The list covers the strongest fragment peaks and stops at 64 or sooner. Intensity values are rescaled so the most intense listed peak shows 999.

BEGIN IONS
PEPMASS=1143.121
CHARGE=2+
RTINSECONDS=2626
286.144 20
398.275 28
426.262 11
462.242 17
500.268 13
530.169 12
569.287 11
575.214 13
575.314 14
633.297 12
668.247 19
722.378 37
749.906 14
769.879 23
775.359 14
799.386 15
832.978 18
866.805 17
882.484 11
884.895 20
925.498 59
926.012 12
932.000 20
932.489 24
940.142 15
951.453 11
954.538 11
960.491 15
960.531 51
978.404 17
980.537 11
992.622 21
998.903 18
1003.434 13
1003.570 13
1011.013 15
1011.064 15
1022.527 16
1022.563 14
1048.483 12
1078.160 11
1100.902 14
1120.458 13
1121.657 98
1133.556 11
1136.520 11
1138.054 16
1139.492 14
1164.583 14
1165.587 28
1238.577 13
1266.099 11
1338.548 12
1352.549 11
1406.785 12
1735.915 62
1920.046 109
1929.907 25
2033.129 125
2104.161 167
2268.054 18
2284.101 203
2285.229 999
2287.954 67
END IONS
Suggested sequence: GVLKPGVELVEPTSGNTGIALAY
Confidence: probable, 90%
PTMs: none
Molecular formula: C103H169N25O33
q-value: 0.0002
Protein's organism: Escherichia coli
Assignments: b4 at 398.275, b20++ at 960.531, b10 at 992.622, b11 at 1121.657, y12 at 1164.583, b14 at 1406.785, b18 at 1735.915, b20 at 1920.046, b21 at 2033.129, b22 at 2104.161, precursor at 2285.229

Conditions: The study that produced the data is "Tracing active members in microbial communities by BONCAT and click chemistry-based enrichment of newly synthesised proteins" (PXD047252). Species in the dataset: Saccharomyces cerevisiae and Escherichia coli str. K-12 substr. W3110. Sample details: extract: newly synthesised protein eluate (amino acid-blocked streptavidin beads). enzyme=trypsin. The data come from Bruker Daltonics timsTOF series.